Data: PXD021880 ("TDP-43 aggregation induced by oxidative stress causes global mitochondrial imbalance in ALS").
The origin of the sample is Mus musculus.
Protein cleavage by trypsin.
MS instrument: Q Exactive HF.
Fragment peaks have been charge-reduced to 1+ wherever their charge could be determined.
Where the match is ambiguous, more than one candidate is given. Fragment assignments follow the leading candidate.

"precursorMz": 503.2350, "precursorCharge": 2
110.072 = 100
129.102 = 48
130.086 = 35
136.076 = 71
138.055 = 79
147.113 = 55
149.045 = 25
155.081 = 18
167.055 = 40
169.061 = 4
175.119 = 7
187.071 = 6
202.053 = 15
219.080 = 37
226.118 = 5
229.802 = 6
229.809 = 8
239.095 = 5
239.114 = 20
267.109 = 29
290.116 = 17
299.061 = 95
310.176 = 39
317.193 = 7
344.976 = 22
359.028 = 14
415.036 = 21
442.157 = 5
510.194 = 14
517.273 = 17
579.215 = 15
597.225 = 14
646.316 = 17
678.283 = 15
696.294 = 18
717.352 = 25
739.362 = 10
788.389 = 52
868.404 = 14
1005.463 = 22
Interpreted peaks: {"y1": 147.113, "y2": 310.176, "y6": 739.362, "y7": 868.404, "b2": 267.109, "b4": 510.194, "b5": 597.225, "b6": 696.294, "y1-H2O": 129.102, "y1-NH3": 130.086, "b5-H2O": 579.215, "b6-H2O": 678.283, "a2": 239.114, "precursor": 1005.463, "imm H": 110.072, "imm Y": 136.076}
Proposed peptide: HENESVYK
Estimated confidence: very high
Other possibilities: n/a
Elemental formula: C43H64N12O16 | Explained intensity: 49% | Bond coverage: 6 of 7 | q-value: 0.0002 | Measured neutral mass: 1004.455 Da | Residues the ladder does not order: N3-E4